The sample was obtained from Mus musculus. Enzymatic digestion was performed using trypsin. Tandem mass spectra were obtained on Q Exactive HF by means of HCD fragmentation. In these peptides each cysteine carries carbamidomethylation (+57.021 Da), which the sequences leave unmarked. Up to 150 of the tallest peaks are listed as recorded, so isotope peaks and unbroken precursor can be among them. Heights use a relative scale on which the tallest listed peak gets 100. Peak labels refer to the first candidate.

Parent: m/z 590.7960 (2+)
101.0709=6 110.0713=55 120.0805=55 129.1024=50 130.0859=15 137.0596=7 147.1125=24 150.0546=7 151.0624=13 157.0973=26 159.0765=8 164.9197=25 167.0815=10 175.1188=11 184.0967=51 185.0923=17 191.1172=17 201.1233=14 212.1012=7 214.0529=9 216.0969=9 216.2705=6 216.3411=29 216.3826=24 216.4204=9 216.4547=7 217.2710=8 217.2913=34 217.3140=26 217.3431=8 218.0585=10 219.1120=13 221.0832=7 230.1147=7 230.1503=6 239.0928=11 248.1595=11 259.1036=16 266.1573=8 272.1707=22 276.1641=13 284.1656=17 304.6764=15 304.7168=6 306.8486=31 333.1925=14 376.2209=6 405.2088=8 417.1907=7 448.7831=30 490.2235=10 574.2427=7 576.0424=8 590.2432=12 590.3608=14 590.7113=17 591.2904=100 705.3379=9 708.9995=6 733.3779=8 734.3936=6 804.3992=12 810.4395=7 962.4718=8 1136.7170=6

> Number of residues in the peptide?
11 amino acid residues.

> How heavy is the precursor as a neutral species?
(m/z − 1.00728) × 2 = 1179.577 Da.

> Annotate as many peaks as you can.
147.1125 → y1
248.1595 → y2
376.2209 → y4
733.3779 → y6
804.3992 → y7
962.4718 → y9
219.1120 → b2
129.1024 → y1-H2O
130.0859 → y1-NH3
230.1503 → y2-H2O
191.1172 → a2
120.0805 → imm(F)

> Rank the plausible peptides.
  FASAAK(succ)EGATK, 0.99